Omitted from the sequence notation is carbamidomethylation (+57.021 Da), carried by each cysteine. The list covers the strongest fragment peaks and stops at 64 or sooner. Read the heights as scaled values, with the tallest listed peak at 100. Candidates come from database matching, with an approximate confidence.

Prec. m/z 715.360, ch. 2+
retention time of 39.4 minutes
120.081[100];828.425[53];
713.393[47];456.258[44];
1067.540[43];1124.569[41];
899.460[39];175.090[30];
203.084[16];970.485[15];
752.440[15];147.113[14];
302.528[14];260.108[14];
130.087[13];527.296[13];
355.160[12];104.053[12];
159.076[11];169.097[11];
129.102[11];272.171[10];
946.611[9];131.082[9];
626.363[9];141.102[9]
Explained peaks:
  272.171 y2
  456.258 y4
  527.296 y5
  626.363 y6
  713.393 y7
  828.425 y8
  899.460 y9
  970.485 y10
  1067.540 y11
  1124.569 y12
  159.076 b2
  131.082 a2
  141.102 int(PA-CO)
  169.097 int(PA)
  355.160 int(PAAD)
  120.081 F immonium
Sequence: SAFGPAADSVAPSPR (prob. 0.99)
Modifications: none; Chemical formula: C62H96N18O21; Calculated monoisotopic mass: 1428.6997 Da; Bonds covered: 11 of 14; Observed mass: 1428.705 Da

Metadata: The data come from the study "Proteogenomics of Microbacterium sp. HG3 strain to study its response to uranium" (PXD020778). This sample is of Microbacterium sp. origin. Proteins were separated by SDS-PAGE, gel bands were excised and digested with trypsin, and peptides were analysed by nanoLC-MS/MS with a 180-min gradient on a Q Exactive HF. Conditions of this sample: strain: HG3. Proteolysis: trypsin. Instrument for these spectra: Q Exactive HF.